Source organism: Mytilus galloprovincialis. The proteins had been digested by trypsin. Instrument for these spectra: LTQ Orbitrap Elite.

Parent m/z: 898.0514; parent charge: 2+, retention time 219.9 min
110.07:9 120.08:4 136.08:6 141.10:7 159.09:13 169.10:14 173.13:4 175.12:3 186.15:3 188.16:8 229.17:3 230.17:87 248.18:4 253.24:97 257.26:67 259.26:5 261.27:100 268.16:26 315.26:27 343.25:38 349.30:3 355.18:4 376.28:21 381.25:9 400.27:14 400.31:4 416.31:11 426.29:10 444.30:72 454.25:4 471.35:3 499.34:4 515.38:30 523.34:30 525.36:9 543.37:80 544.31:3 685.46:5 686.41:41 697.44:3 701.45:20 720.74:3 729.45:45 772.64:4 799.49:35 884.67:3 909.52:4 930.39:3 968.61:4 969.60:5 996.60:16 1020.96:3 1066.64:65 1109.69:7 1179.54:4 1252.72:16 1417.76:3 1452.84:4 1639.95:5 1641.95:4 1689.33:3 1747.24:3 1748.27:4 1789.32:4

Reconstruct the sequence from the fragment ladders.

The neutral mass is 1794.088 Da for the 2+ precursor at m/z 898.0514.

With water plus a proton (19.018) as the starting point, the y ladder from the C-terminus reads:
y1 376.28: +357.26 = K(+229.16)
y2 523.34: +147.06 = F
y3 686.41: +163.07 = Y
y4 799.49: +113.08 = L/I
y6 969.60: +170.11 = a gap that could be A + V, or G + L/I
y7 1066.64: +97.04 = P
y8 1252.72: +186.08 = W
y10 1452.84: +200.12 = a gap that could be L/I + S, or T + V
Gap between the last y ion and the whole peptide (MH+): 342.26 = L/I with the terminal +229.16

From the N-terminus, the b series, with one proton (1.007) as its origin:
b1 343.25: +342.24 = L/I with the terminal +229.16
b2 444.30: +101.05 = T
b3 543.37: +99.07 = V
b4 729.45: +186.08 = W
b ion 996.60: +267.15 = a gap of unknown composition
b ion 1109.69: +113.09 = L/I
From: last b ion; to: whole peptide (MH+ - H2O); difference: 667.39 = a gap of unknown composition

Partial sequence: [+229.1629]-LTVWP[170.11]LYFK[+229.1629]. I and L are not distinguished.

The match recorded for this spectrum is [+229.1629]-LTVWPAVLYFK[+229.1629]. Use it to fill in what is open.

170.11 Da is AV, whose residues add up to 170.106.
Peptide mass: 1794.085 Da (calculated).

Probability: 99%
Interpreted peaks: whole tag (230.17); b3 (543.37); b2 (444.30); y7 (1066.64); b4 (729.45); y3 (686.41); b1 (343.25); y4 (799.49); y2 (523.34); a3 (515.38); a1 (315.26); int. PAV (268.16); y1 (376.28); a4 (701.45); b7 (996.60); y8 (1252.72); int. PA (169.10); imm W (159.09); a2 (416.31); b2-H2O (426.29); int. PAVL (381.25); b3-H2O (525.36); b8 (1109.69); int. PA-CO (141.10); imm Y (136.08); y6 (969.60); int. WPA (355.18); int. VWPA (454.25); y10 (1452.84); a7 (968.61); imm F (120.08); int. PAVLY (544.31)